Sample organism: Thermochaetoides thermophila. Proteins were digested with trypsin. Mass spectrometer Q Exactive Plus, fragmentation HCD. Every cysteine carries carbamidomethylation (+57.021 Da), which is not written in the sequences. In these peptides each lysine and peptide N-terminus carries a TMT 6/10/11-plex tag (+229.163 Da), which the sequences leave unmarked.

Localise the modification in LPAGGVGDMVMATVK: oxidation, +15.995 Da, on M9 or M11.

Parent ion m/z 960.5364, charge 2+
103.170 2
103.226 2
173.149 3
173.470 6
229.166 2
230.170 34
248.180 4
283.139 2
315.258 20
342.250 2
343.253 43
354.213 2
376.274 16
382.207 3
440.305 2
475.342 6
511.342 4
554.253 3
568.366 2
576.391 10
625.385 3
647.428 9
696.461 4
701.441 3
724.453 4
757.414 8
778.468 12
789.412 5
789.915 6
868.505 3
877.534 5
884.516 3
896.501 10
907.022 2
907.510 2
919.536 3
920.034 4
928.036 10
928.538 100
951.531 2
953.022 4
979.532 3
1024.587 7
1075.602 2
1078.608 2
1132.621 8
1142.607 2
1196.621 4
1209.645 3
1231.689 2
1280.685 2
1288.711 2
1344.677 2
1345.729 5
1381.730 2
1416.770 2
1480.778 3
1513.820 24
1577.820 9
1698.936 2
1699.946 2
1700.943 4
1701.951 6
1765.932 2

Localization to M9 is in line with y5 at 778.468, y6 at 877.534 and b10 at 1142.607; localization to M11 is not. The modified site is M9, giving LPAGGVGDM(+15.99)VMATVK.

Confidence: confident, 99%
Fragment matches:
230.170	cleaved tag
283.139	internal-PAGG
315.258	a1
343.253	b1
376.274	y1
382.207	internal-PAGGV
440.305	b2
475.342	y2
511.342	b3
568.366	b4
576.391	y3
625.385	b5
647.428	y4
696.461	a6
724.453	b6
757.414	y14-CH4SO²⁺
778.468	y5
789.412	y14²⁺
789.915	y14²⁺ isotope
868.505	a8
877.534	y6
896.501	b8
928.538	precursor-CH4SO²⁺
951.531	precursor-H2O²⁺
979.532	b9-CH4SO
1075.602	y8-CH4SO
1078.608	b10-CH4SO
1132.621	y9-CH4SO
1142.607	b10
1196.621	y9
1209.645	b11-CH4SO
1231.689	y10-CH4SO
1280.685	b12-CH4SO
1288.711	y11-CH4SO
1344.677	b12
1345.729	y12-CH4SO
1381.730	b13-CH4SO
1416.770	y13-CH4SO
1480.778	y13
1513.820	y14-CH4SO
1577.820	y14